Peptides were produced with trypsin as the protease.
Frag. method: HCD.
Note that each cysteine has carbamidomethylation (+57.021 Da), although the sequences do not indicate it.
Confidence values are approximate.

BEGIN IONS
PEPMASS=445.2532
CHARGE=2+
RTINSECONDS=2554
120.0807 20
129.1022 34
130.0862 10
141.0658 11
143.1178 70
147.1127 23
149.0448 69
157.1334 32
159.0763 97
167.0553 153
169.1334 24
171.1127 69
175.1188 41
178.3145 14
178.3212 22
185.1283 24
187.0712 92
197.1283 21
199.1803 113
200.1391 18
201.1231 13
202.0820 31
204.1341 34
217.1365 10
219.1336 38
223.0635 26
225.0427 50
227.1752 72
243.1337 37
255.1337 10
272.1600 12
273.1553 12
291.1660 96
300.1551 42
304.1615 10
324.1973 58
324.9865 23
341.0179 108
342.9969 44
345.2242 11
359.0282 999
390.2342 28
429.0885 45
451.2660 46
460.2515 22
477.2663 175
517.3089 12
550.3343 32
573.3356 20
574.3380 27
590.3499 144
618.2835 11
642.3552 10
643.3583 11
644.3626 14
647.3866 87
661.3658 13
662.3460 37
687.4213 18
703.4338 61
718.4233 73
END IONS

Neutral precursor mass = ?
M = (m/z − 1.00728) × 2 = 888.492 Da.

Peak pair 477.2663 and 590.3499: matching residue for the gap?
Between the peaks lies a gap of 113.0836, matching leucine or isoleucine (L/I), for which the residue mass is 113.0841.

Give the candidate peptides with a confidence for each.
DALISVSGK
P(correct): 99%

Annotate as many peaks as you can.
129.1022,y1-H2O
130.0862,y1-NH3
147.1127,y1
159.0763,a2
187.0712,b2
204.1341,y2
272.1600,a3
273.1553,y3-H2O
291.1660,y3
300.1551,b3
390.2342,y4
477.2663,y5
590.3499,y6
703.4338,y7